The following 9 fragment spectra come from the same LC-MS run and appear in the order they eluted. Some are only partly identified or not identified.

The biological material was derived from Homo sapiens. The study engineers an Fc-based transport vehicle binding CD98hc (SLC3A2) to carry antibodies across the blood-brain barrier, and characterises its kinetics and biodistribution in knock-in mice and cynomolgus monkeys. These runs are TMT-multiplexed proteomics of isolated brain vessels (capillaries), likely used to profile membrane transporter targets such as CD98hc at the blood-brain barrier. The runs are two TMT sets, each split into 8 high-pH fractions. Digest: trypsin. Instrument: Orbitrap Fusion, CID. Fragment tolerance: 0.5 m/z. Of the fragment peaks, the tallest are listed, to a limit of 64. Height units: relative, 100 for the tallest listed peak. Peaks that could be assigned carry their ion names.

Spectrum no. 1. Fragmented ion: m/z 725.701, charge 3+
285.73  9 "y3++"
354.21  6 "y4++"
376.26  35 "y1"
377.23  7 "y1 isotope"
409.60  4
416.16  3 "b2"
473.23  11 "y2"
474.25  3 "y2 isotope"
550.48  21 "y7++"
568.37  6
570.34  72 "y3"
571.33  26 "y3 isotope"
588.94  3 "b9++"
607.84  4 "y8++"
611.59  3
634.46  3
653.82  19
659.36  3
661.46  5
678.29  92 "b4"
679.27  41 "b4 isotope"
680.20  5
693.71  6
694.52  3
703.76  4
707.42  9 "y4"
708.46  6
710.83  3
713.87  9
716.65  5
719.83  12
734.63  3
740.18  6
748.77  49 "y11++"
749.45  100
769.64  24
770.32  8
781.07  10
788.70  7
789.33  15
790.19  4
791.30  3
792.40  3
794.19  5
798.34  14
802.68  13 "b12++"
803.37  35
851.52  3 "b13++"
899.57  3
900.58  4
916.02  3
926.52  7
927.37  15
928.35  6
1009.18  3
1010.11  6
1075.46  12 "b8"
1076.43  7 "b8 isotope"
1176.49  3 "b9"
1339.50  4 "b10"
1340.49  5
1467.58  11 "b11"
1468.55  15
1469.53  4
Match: [TMT6plex]-GEFDPGQDTYQHPPK[TMT6plex] isolated at M+1
Match confidence: 85%
Alternative assignments: n/a

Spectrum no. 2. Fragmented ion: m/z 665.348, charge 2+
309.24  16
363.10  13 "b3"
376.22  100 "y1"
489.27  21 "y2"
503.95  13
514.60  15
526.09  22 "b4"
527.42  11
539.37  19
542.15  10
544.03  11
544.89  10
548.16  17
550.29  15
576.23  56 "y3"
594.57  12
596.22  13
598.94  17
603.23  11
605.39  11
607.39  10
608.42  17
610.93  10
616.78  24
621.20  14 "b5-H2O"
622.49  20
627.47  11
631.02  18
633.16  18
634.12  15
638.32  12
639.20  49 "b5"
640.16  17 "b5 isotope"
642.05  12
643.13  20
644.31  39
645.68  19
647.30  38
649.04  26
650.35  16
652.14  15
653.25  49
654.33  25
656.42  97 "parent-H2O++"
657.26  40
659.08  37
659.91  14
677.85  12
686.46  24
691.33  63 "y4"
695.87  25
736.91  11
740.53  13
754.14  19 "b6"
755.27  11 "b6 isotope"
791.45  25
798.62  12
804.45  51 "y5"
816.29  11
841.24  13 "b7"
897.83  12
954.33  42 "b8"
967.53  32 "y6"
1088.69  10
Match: M[Oxidation]SQYLDSLK[TMT6plex]
Match confidence: 99%
Alternative assignments: n/a

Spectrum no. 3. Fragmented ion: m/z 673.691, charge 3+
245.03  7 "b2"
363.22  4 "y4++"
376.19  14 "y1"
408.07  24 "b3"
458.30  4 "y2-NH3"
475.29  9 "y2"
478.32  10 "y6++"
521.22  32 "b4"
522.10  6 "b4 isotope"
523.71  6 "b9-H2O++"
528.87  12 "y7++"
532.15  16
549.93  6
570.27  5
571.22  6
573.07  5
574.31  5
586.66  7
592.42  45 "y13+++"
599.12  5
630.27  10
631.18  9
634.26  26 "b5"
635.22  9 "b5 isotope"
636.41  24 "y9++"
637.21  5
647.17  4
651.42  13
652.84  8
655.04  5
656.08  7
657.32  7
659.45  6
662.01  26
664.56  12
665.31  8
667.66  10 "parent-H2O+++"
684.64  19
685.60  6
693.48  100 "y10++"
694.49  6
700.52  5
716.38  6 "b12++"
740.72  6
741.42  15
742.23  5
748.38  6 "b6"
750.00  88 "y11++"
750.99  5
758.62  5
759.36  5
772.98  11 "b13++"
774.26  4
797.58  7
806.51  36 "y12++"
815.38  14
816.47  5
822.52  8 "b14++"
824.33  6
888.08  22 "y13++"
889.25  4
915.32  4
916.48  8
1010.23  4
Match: DEYLINSQTTEHIVK[TMT6plex]
Match confidence: 99%
Alternative assignments: n/a

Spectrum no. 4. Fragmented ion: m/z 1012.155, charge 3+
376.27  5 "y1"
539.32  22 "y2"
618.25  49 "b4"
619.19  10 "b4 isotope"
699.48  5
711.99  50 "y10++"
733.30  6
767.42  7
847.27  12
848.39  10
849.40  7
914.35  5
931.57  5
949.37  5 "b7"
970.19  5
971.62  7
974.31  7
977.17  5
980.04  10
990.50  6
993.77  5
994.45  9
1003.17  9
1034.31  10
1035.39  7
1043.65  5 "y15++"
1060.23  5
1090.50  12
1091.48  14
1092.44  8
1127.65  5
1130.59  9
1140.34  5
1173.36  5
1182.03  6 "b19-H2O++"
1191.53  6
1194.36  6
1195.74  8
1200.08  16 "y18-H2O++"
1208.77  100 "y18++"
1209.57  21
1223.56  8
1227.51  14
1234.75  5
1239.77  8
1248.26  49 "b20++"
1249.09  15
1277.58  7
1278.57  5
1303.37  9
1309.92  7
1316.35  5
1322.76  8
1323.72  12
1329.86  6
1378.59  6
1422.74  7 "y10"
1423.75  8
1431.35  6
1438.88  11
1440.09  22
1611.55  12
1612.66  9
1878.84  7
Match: [TMT6plex]-GESDPAYQQYQ[Deamidated]DAANNLREDYK[TMT6plex]
Match confidence: 20%
Alternative assignments: [TMT6plex]-GESDPAYQQYQDAANNLREDYK[TMT6plex] isolated at M+1 (confidence 20%); [TMT6plex]-GESDPAYQQ[Deamidated]YQDAANNLREDYK[TMT6plex] (confidence 15%); [TMT6plex]-GESDPAYQ[Deamidated]QYQDAANNLREDYK[TMT6plex] (confidence 15%)

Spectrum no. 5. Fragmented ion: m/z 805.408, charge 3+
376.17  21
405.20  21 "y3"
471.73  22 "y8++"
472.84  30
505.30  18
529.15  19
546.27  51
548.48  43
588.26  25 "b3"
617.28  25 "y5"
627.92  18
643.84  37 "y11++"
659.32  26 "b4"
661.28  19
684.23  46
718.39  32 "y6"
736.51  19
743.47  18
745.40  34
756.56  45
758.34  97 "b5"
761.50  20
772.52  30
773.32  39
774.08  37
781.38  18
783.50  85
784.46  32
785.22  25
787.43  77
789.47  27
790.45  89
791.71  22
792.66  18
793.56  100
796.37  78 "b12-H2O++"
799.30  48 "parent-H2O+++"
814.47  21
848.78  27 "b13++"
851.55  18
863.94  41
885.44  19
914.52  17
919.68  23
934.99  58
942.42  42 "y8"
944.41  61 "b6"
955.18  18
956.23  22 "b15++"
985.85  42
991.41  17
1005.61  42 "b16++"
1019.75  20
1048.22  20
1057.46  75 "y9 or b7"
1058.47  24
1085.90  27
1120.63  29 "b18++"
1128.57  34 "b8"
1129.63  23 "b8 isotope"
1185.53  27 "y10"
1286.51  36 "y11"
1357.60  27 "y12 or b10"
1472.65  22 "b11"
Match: [TMT6plex]-ENDAVWLATQN[Deamidated]HSTLVTER
Match confidence: 85%
Alternative assignments: [TMT6plex]-ENDAVWLATQ[Deamidated]NHSTLVTER (confidence 10%)

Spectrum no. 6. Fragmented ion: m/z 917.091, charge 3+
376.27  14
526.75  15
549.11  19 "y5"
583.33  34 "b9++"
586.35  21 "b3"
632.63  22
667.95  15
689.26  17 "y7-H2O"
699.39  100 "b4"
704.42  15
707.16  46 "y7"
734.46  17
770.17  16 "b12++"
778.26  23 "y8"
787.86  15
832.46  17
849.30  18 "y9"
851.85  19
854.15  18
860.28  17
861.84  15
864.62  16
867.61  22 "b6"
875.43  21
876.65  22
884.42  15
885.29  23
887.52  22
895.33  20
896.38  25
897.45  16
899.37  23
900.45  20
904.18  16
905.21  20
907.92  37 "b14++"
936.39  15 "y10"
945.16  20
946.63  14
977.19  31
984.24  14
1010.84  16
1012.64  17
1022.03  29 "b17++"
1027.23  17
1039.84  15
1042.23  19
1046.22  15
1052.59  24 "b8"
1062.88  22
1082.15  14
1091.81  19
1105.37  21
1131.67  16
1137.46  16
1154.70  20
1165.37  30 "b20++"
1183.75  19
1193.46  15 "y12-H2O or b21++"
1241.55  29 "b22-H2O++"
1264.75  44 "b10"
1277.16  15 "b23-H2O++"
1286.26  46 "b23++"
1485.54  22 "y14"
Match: [TMT6plex]-EQVLPAGQIVNC[Carbamidomethyl]DC[Carbamidomethyl]SAAGTQGNAC[Carbamidomethyl]
Match confidence: 90%
Alternative assignments: n/a

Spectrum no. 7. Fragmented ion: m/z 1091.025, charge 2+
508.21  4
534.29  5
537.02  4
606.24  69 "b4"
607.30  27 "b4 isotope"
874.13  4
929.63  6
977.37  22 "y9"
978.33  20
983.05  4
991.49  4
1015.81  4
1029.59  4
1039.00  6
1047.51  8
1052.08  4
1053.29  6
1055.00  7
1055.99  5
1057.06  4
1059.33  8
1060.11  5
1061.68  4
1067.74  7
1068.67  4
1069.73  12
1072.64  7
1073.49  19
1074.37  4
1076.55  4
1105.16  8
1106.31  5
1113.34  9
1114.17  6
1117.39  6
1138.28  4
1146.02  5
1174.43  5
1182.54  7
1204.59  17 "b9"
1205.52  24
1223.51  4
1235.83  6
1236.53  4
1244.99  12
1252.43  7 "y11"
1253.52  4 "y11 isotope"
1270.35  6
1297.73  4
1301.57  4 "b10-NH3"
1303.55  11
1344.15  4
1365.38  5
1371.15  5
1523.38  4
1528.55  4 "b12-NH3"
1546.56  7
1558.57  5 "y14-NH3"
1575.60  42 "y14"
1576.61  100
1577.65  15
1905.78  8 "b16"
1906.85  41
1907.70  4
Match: [TMT6plex]-GFGDPLIC[Carbamidomethyl]DNQVSTGDTR
Match confidence: 80%
Alternative assignments: n/a

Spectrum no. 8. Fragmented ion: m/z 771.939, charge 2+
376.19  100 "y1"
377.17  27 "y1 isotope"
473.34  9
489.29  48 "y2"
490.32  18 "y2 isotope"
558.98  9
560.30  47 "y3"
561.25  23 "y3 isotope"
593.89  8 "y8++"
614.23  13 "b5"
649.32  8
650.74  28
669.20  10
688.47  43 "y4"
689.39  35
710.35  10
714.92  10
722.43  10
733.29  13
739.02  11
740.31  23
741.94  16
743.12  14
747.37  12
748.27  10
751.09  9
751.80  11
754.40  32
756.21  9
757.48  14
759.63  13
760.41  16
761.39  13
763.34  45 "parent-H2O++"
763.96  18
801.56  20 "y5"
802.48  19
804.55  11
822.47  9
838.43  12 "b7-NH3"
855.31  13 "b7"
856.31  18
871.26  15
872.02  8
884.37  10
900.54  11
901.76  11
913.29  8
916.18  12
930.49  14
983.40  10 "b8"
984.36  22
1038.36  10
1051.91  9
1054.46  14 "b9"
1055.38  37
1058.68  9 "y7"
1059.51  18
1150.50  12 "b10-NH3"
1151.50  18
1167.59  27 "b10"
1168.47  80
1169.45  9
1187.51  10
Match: DQLQEQLQALK[TMT6plex]
Match confidence: 99%
Alternative assignments: n/a

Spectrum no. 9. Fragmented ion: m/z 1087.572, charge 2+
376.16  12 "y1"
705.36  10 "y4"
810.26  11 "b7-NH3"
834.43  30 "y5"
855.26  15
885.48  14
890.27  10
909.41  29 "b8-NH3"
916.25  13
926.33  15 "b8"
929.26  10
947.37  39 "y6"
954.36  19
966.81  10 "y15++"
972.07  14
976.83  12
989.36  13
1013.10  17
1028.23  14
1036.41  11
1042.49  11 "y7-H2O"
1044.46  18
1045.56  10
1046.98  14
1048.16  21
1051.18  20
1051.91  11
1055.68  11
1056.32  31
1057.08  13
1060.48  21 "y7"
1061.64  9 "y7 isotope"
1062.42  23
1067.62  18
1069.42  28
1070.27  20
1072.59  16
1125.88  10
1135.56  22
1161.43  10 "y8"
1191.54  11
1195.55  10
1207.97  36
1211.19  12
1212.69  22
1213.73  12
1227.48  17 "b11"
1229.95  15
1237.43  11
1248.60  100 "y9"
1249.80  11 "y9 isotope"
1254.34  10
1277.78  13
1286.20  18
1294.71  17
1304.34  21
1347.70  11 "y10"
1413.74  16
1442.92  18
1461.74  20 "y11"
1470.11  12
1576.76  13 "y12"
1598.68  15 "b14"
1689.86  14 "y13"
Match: LQNELDNVSTLLEEAEK[TMT6plex]
Match confidence: 99%
Alternative assignments: n/a